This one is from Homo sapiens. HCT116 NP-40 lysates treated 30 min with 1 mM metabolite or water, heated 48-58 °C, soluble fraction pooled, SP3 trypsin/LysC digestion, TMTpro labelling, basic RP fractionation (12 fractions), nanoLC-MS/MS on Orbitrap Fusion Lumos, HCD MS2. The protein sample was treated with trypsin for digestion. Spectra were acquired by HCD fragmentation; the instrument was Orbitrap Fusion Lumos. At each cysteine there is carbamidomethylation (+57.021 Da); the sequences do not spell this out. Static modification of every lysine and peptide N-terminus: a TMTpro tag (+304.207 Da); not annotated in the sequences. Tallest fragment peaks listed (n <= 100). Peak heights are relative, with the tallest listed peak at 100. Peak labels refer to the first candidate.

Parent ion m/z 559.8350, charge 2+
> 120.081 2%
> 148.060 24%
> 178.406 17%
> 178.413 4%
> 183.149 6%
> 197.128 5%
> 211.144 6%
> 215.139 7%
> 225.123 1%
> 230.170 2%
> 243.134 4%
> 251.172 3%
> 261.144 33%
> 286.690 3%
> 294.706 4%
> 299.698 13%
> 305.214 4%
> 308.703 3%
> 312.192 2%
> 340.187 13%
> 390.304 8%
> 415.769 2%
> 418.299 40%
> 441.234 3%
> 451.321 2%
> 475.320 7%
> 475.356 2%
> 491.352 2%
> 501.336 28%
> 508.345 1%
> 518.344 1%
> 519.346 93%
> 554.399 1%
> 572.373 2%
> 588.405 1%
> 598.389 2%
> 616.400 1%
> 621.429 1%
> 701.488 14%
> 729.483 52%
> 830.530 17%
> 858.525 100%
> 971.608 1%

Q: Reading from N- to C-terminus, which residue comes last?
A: E (glutamate).

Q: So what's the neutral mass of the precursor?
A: 1117.655 Da, the result of (m/z minus 1.00728) times 2.

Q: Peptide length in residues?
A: A total of 7 residues.

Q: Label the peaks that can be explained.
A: 148.060 (y1 +E) | 261.144 (y2 +I) | 418.299 (b1 +I) | 519.346 (b2 +T) | 616.400 (b3 +P) | 729.483 (b4 +L) | 858.525 (b5 +E) | 971.608 (b6 +I) | 243.134 (y2-H2O) | 501.336 (b2-H2O) | 598.389 (b3-H2O) | 390.304 (a1) | 491.352 (a2) | 588.405 (a3) | 701.488 (a4) | 830.530 (a5) | 183.149 (internal PL-CO) | 211.144 (internal PL) | 312.192 (internal TPL) | 340.187 (internal PLE) | 441.234 (internal TPLE) | 305.214 (intact tag)

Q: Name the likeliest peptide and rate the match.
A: ITPLEIE - firm

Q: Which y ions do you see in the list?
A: y1 and y2.

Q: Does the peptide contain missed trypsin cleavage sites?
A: It has none.

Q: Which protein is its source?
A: Proteasome subunit beta type-7 (PSMB7, Q99436), residues 259 to 265.